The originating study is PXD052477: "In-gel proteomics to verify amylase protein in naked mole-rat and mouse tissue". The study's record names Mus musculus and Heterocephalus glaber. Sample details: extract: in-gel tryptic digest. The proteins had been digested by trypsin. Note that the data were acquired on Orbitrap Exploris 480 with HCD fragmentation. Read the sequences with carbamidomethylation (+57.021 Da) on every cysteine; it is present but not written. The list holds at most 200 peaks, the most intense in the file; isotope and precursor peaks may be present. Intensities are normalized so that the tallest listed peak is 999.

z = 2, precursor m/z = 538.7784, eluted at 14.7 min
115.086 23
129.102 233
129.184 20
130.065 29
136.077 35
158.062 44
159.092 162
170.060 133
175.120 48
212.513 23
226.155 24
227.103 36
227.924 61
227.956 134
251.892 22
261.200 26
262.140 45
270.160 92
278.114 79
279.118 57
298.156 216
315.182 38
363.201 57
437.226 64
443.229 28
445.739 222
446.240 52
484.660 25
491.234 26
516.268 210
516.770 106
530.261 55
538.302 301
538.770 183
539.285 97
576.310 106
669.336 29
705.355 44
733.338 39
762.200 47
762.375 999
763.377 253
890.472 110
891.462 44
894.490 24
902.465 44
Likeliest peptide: WKGENVSTR
Certainty: high
Calculated monoisotopic mass: 1075.5411 Da
Mass error: +1.1 ppm
Residues whose order the peaks leave open: N5-V6, S7-T8
What each peak is:
mz,ion
762.375,y7
763.377,y7 isotope
445.739,y8++
298.156,b2-NH3
159.092,Imm-W
890.472,y8
576.310,y5
437.226,y8-NH3++
363.201,y3
530.261,precursor-NH3++
446.240,y8++ isotope
175.120,y1
705.355,y6
315.182,b2